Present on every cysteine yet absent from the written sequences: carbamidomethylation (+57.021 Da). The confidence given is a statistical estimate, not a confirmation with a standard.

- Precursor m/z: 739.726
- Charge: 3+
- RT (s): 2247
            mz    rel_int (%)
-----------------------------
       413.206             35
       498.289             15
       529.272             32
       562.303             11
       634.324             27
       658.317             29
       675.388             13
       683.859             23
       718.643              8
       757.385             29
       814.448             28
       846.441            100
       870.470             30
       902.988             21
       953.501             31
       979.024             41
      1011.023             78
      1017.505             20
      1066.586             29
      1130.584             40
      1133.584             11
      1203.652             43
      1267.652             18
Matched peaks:
ion	m/z
y4	529.27
y5	658.32
y6	757.39
y7	870.47
y8	1017.51
y9	1130.58
y10	1267.65
y10(2+)	634.32
y11(2+)	683.86
y14(2+)	846.44
y15(2+)	902.99
y17(2+)	1011.02
b4	413.21
y8-CH4SO	953.50
y9-CH4SO	1066.59
y10-CH4SO	1203.65
y14-CH4SO(2+)	814.45
y17-CH4SO(2+)	979.02
internal-PLDVH	562.30
internal-PLDVHL	675.39
Top hit: PVTDLPLDVHLM[+15.9949]IVEPEQR
P(correct): 0.99
Monoisotopic mass: 2216.1511 Da; Intensity explained: 95%; Backbone bonds with an ion: 11 of 18; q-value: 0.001; Protein's organism: Arabidopsis thaliana; Order taken from the database: P1-V2, T3-D4, P6-D8, P16-R19

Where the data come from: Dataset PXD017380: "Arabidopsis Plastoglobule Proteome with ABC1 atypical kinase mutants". Sample species: Arabidopsis thaliana. The sample: strain: Col-0; time: 2.5 weeks growth; medium: soil, 16 hour photoperiod. Protease: trypsin. Spectra were acquired on Q Exactive.